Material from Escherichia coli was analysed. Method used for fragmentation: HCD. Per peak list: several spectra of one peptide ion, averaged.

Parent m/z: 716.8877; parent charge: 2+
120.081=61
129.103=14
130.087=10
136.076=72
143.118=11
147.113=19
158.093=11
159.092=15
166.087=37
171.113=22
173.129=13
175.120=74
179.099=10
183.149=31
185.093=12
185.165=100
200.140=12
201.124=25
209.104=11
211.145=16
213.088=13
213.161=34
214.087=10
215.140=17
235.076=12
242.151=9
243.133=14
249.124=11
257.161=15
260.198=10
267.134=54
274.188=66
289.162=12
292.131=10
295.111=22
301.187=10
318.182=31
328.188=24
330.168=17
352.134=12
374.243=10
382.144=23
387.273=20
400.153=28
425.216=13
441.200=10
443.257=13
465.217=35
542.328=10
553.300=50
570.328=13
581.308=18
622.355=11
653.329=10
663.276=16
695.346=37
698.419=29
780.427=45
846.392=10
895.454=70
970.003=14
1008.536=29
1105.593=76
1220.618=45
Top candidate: VIDPLDGTTNFIK
Probability: 99%
Competing matches: none found
PTMs: none; Formula: C65H105N15O21; Backbone bonds with an ion: 8 of 12; Protein's organism: Escherichia coli; Stretches of unproven order: V1-I2, G7-T8, T9-F11
Peak labels:
120.081=61 = Imm-F
129.103=14 = y1-H2O
130.087=10 = y1-NH3
136.076=72 = unassigned
143.118=11 = unassigned
147.113=19 = y1
158.093=11 = unassigned
159.092=15 = unassigned
166.087=37 = unassigned
171.113=22 = unassigned
173.129=13 = unassigned
175.120=74 = unassigned
179.099=10 = unassigned
183.149=31 = unassigned
185.093=12 = unassigned
185.165=100 = a2
200.140=12 = unassigned
201.124=25 = unassigned
209.104=11 = unassigned
211.145=16 = unassigned
213.088=13 = unassigned
213.161=34 = b2
214.087=10 = unassigned
215.140=17 = unassigned
235.076=12 = unassigned
242.151=9 = unassigned
243.133=14 = unassigned
249.124=11 = unassigned
257.161=15 = unassigned
260.198=10 = y2
267.134=54 = unassigned
274.188=66 = unassigned
289.162=12 = unassigned
292.131=10 = unassigned
295.111=22 = unassigned
301.187=10 = unassigned
318.182=31 = unassigned
328.188=24 = b3
330.168=17 = unassigned
352.134=12 = unassigned
374.243=10 = unassigned
382.144=23 = unassigned
387.273=20 = unassigned
400.153=28 = unassigned
425.216=13 = unassigned
441.200=10 = int DPLD
443.257=13 = unassigned
465.217=35 = unassigned
542.328=10 = unassigned
553.300=50 = y10 2+
570.328=13 = unassigned
581.308=18 = unassigned
622.355=11 = y5
653.329=10 = unassigned
663.276=16 = unassigned
695.346=37 = unassigned
698.419=29 = unassigned
780.427=45 = y7
846.392=10 = unassigned
895.454=70 = y8
970.003=14 = unassigned
1008.536=29 = y9
1105.593=76 = y10
1220.618=45 = y11